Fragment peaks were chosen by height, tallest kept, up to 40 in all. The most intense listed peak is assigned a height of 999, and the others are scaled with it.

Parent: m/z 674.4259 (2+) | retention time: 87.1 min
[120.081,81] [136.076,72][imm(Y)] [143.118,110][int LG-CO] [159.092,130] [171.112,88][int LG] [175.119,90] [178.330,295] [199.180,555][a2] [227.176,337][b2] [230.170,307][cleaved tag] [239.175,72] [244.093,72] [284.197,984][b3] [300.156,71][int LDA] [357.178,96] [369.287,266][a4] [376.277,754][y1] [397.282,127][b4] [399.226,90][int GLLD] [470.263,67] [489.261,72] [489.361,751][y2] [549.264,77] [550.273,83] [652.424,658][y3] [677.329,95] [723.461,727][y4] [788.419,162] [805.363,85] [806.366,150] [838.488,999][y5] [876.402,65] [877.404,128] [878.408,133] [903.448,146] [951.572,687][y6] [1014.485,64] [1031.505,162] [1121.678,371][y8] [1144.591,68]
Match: ILGLLDAYLK(tmt) (99%)
Modifications: a TMT 6/10/11-plex tag on K10
Mass error: -0.3 ppm
Share of listed intensity explained: 77%
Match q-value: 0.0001
Residues the ladder does not order: none

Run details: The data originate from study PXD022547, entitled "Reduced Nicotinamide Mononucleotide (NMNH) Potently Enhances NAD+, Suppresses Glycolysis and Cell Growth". Source organism: Homo sapiens. Sample details: material: cultured cells. The digesting enzyme was trypsin. Recorded with HCD fragmentation (instrument: Orbitrap Fusion Lumos).